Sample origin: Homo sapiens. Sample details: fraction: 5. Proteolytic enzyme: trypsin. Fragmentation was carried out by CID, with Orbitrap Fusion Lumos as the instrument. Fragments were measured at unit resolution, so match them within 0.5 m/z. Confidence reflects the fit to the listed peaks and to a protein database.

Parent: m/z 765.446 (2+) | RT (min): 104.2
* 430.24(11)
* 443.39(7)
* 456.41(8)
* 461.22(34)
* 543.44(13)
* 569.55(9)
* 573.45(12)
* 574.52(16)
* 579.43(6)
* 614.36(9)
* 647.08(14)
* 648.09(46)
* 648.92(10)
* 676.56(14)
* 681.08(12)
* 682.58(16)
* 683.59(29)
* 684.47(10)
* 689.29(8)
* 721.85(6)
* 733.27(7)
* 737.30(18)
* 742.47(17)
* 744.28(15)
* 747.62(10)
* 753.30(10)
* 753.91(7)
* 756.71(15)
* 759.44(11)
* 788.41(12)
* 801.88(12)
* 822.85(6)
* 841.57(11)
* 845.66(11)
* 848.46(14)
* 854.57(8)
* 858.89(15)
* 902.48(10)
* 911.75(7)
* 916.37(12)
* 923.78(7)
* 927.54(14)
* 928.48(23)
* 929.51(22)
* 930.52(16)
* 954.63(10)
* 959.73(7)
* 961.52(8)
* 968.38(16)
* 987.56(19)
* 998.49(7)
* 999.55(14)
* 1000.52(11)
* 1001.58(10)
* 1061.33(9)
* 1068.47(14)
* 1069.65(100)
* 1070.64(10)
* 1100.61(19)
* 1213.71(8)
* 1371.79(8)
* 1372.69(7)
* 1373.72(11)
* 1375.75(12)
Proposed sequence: (+229.16)-SILAQVLDQSAR - 0.99
Modifications: a TMT 6/10/11-plex tag on the N-terminus | Chemical formula: C63[13C]4H117N18[15N]O21 | Monoisotopic mass: 1528.8776 Da | Protein: Programmed cell death protein 5 (PDCD5, O14737) | Location: 42-53 | Organism: Homo sapiens | Residues the ladder does not order: Q9-R12
Explained peaks:
- b2, 430.24
- y4-H2O, 443.39
- y4, 461.22
- b3, 543.44
- b4, 614.36
- y6, 689.29
- b5, 742.47
- p-H2O++, 756.71
- y7, 788.41
- b6, 841.57
- y8, 916.37
- b7, 954.63
- y9, 987.56
- b8, 1069.65
- b8 13C, 1070.64
- y10, 1100.61
- y11, 1213.71